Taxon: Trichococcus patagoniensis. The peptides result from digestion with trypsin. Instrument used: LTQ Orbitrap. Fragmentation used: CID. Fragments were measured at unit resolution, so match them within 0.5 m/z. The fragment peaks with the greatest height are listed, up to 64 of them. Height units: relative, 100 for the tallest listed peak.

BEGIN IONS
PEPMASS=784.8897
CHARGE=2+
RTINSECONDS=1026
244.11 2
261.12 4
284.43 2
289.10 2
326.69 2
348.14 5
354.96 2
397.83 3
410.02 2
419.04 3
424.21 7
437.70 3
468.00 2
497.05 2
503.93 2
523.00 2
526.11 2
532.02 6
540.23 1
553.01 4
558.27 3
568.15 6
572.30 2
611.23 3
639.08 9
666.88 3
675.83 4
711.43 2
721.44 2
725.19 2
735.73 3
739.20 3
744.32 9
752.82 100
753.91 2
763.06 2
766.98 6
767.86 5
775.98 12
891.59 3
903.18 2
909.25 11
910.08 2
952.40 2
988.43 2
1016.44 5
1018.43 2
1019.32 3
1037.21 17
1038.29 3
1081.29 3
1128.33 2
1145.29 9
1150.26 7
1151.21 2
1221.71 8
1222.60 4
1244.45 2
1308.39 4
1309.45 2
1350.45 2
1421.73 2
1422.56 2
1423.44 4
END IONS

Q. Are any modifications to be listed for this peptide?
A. Yes. The peptide carries the following: oxidation on M1.

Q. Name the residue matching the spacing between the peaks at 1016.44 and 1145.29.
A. The gap comes to 128.85. The residue that fits is glutamate (E), residue mass 129.04.

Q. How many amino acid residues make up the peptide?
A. 13 residues in total.

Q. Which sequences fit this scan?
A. M[Oxidation]AEAIKENIEYNK (confidence 99%)

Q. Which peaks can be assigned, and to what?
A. y8 (1037.21) | precursor-H2O(2+) (775.98) | y7 (909.25) | b10 (1145.29) | y10 (1221.71) | y3 (424.21) | b5 (532.02) | b9 (1016.44) | y11(2+) (675.83) | y4 (553.01) | b11 (1308.39) | y2 (261.12) | y10+i (1222.60) | y8-H2O (1019.32) | y8+i (1038.29) | y10(2+) (611.23) | b4 (419.04) | b8 (903.18) | y11 (1350.45) | y7+i (910.08) | b12 (1422.56) | y12 (1421.73) | b11+i (1309.45)

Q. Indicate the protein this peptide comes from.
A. UDP-galactopyranose mutase (C8U37_10244, A0A2T5IQ39), residues 214 to 226.